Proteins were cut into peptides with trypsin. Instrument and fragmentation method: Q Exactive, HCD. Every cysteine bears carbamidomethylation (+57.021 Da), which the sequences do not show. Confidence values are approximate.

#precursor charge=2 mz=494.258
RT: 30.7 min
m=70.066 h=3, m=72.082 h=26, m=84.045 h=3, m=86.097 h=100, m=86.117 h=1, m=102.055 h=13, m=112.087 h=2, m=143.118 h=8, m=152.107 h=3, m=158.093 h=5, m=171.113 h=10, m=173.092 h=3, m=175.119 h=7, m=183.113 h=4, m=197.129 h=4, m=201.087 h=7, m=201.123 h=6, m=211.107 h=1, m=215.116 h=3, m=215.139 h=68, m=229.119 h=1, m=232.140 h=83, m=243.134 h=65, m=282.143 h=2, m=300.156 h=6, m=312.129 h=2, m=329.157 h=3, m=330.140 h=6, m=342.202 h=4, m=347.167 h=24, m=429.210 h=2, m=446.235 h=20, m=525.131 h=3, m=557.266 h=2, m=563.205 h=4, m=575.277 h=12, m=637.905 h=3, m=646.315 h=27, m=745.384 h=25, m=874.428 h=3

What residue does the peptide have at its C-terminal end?
Arginine [R].

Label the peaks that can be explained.
y1 (175.12); y2 (232.14); y3 (347.17); y4 (446.24); y5 (575.28); y6 (646.32); y7 (745.38); y8 (874.43); b2 (243.13); b3 (342.20); y1-NH3 (158.09); y2-NH3 (215.12); y3-H2O (329.16); y3-NH3 (330.14); y4-NH3 (429.21); y5-H2O (557.27); a2 (215.14); VA-CO internal (143.12); VA internal (171.11); AE-CO internal (173.09); AE internal (201.09); EV-CO internal (201.12); EV-H2O internal (211.11); EV internal (229.12); EVA-H2O internal (282.14); EVA internal (300.16); imm(V) (72.08); imm(E-H2O) (84.05); imm(L/I) (86.10); imm(E) (102.06); imm(R-NH3) (112.09)

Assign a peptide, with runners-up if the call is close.
  LEVAEVN(deam)GR - 99%

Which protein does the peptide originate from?
Calcium-binding and coiled-coil domain-containing protein 1 (CALCOCO1, Q9P1Z2), residues 385 to 393.